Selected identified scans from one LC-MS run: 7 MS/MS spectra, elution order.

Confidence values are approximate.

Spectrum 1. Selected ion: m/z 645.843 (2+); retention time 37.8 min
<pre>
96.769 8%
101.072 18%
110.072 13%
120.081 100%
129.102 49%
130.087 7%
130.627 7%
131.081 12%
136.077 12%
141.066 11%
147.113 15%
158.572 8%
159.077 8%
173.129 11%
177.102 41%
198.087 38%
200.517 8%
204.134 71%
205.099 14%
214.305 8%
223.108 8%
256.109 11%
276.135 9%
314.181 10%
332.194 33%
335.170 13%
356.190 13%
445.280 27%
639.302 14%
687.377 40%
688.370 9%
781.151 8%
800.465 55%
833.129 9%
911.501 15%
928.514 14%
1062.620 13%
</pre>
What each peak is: 147.113 -> y1, 204.134 -> y2, 332.194 -> y3, 445.280 -> y4, 687.377 -> y6, 800.465 -> y7, 928.514 -> y8, 159.077 -> b2, 129.102 -> y1-H2O, 130.087 -> y1-NH3, 314.181 -> y3-H2O, 911.501 -> y8-NH3, 141.066 -> b2-H2O, 198.087 -> b3-H2O, 131.081 -> a2, 177.102 -> int GF-CO, 205.099 -> int GF, 276.135 -> int FQ, 101.072 -> imm Q, 120.081 -> imm F
Candidates:
1. GTGFQLNQLQGK, 99%

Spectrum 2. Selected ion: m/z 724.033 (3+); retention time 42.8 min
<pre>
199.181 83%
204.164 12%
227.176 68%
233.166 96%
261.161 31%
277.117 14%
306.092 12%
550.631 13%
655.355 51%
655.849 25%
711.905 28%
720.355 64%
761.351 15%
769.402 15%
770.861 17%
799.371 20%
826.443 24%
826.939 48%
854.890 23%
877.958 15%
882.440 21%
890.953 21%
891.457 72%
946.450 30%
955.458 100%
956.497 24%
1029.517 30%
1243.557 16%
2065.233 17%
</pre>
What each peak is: 655.355 -> y11 2+, 711.905 -> y12 2+, 769.402 -> y13 2+, 826.443 -> y14 2+, 890.953 -> y15 2+, 955.458 -> y16 2+, 261.161 -> b2, 720.355 -> b12 2+, 882.440 -> y15-NH3 2+, 946.450 -> b16-NH3 2+, 233.166 -> a2, 277.117 -> int FE
Candidates:
1. LFEENDINLTHIESRPSR, 90%

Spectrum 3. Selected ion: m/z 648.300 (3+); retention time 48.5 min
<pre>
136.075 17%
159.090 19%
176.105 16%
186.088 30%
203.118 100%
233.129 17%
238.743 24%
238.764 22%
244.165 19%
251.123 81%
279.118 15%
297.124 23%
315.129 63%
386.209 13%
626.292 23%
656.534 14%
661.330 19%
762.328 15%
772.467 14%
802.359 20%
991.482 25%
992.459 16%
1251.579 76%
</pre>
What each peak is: 661.330 -> y5, 1251.579 -> y10, 626.292 -> y10 2+, 279.118 -> b2, 251.123 -> a2, 186.088 -> int GQ, 315.129 -> int EGQ, 136.075 -> imm Y, 159.090 -> imm W
Candidates:
1. FMEGQVPYGSWYDHVK, 90%

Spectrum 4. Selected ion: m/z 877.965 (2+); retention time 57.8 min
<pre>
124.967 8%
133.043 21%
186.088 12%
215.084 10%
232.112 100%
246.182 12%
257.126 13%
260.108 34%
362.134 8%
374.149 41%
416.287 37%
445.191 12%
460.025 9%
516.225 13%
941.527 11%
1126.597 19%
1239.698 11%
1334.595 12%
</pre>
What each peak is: 246.182 -> y2, 416.287 -> y4, 1239.698 -> y11, 260.108 -> b2, 374.149 -> b3, 445.191 -> b4, 516.225 -> b5, 133.043 -> a1, 232.112 -> a2, 186.088 -> int NA, 257.126 -> int NAA
Candidates:
1. C[+57.0215]VNAALEGYYVVAVVK, 90%

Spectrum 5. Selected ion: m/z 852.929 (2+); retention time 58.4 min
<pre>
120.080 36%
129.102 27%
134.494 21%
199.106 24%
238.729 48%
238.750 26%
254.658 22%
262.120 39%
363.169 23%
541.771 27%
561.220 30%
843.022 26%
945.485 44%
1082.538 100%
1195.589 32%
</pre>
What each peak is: 945.485 -> y7, 1082.538 -> y8, 541.771 -> y8 2+, 262.120 -> b2, 363.169 -> b3, 120.080 -> imm F
Candidates:
1. FNTFIHEDIWNIR, 90%

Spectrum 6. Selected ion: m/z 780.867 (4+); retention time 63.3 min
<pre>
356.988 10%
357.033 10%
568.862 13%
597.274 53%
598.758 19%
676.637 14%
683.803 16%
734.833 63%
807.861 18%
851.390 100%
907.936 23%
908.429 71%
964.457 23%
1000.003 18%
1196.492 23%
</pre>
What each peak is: 908.429 -> y7, 1196.492 -> y9, 598.758 -> y9 2+, 683.803 -> y11 2+, 807.861 -> y13 2+, 851.390 -> y14 2+, 907.936 -> y15 2+, 964.457 -> y16 2+, 1000.003 -> y17 2+
Candidates:
1. QGYQLMEGSQALLSFTAVC[+57.0215]QHDGTWHR, 90%

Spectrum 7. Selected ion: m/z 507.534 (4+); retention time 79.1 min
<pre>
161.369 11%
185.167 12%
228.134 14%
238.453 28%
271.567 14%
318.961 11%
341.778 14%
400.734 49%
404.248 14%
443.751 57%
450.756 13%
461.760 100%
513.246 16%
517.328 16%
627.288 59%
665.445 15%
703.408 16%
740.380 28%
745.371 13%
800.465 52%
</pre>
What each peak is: 404.248 -> y3, 517.328 -> y4, 703.408 -> y5, 800.465 -> y6, 400.734 -> y6 2+, 513.246 -> b4, 627.288 -> b5, 740.380 -> b6, 228.134 -> int IN
Candidates:
1. DFHINLFQVLPWLKEK, 90%

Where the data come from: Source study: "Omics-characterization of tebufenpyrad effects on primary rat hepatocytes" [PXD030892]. The biological source of the sample is Rattus norvegicus. Sample conditions: treatment: vehicle (DMSO); dose: 0 µM (1% DMSO); time: 24 h. The protease used was trypsin. Measurements were performed with Q Exactive as the instrument.